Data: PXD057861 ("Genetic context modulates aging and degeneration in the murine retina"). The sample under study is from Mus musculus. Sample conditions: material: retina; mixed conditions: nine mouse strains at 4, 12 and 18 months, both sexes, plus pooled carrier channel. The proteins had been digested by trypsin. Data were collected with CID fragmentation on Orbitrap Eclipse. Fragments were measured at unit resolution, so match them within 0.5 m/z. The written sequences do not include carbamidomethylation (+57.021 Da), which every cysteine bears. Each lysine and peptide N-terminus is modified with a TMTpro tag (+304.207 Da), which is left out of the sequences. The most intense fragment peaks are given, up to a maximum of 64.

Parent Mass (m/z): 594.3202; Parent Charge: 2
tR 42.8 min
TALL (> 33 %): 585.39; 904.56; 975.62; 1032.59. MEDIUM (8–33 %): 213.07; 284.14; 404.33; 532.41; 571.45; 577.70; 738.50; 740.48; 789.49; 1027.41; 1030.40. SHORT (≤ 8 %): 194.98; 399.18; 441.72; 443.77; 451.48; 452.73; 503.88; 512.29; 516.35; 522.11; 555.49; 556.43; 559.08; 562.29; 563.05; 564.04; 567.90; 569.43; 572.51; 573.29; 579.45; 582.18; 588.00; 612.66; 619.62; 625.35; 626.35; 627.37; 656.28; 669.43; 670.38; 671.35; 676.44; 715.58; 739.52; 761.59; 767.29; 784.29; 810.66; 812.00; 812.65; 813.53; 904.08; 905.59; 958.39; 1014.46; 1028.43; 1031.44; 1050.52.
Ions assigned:
| m/z | ion |
|---|---|
| 213.07 | y2 |
| 284.14 | y3 |
| 399.18 | y4 |
| 404.33 | b1 |
| 512.29 | y5 |
| 532.41 | b2 |
| 585.39 | prec-H2O++ |
| 656.28 | y7 |
| 676.44 | b4 |
| 784.29 | y8 |
| 789.49 | b5 |
| 904.56 | b6 |
| 905.59 | b6 isotope |
| 975.62 | b7 |
| 1032.59 | b8 |
Candidates, best first:
  VQSGLDAGH (99%)
Modifications: only the fixed ones; Mass error: -0.7 ppm; Matched intensity: 57%; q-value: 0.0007; Source protein: Alpha-crystallin A chain (Cryaa, P24622); Location: 169-177; Taxon: Mus musculus; Specificity: one end was not made by the enzyme